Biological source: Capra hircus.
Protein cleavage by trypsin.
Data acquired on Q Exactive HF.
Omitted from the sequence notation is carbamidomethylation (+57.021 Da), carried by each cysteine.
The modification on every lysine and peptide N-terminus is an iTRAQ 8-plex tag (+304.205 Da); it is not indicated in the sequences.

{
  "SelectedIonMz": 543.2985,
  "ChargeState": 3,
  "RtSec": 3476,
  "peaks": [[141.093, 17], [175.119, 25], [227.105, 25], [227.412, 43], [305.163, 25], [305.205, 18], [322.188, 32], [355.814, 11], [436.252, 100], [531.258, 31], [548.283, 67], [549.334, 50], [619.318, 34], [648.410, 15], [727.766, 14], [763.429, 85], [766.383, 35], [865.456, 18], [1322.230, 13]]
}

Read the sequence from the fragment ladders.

Converting the precursor at m/z 543.2985 (3+) to neutral mass gives 1626.874 Da.

y ladder (C-terminus first), start = water + proton (19.018):
y1 175.119: +156.101 = R
y2 322.188: +147.069 = F
y4 548.283: +226.095 = a gap that may be E + P (this step gives no order)
y5 619.318: +71.035 = A
y6 766.383: +147.065 = F
y7 865.456: +99.073 = V
Mass difference, last y ion to MH+: 762.42 = an unread stretch

The b series is read from the N-terminus and starts from a proton (1.007):
b1 436.252: +435.245 = M with the terminal +304.21
b2 549.334: +113.082 = L/I
b3 648.410: +99.076 = V
b4 763.429: +115.019 = D

Result: MLVDVFA[gap 226.095]FR, incomplete where a mass is shown. Leu and Ile weigh the same, so both are written L.

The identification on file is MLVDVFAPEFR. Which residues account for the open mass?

PE weighs 226.095, for the gap of 226.095.
The whole peptide comes to 1626.875 Da, against 1626.874 measured.

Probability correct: 99%
Peak assignments: y1 (175.119) | y2 (322.188) | y4 (548.283) | y5 (619.318) | y6 (766.383) | y7 (865.456) | b1 (436.252) | b2 (549.334) | b3 (648.410) | b4 (763.429) | y2-NH3 (305.163) | y4-NH3 (531.258)